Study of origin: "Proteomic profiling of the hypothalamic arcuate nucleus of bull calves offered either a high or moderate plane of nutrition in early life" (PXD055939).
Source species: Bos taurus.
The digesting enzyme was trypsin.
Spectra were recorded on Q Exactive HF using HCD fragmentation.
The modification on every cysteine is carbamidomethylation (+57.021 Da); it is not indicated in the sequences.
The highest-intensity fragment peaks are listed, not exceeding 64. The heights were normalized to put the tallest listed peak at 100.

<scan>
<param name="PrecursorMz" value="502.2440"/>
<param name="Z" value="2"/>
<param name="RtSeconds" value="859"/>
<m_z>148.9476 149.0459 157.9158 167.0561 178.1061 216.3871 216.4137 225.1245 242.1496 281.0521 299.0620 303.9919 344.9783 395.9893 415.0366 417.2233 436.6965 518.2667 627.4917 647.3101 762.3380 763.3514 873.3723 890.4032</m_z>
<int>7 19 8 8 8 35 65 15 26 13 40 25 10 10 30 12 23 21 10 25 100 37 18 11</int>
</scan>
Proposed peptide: LQDETNQR [99%]
Matched intensity: 44%
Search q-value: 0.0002
Protein: Glial fibrillary acidic protein (GFAP, Q28115)
Position in protein: 151-158
Neutral mass: 1002.473 Da
Residues whose order the peaks leave open: N6-R8
Annotated peaks: 417.2233 (y3), 518.2667 (y4), 647.3101 (y5), 762.3380 (y6), 890.4032 (y7), 242.1496 (b2), 873.3723 (y7-17), 436.6965 (y7-18^2+), 225.1245 (b2-17)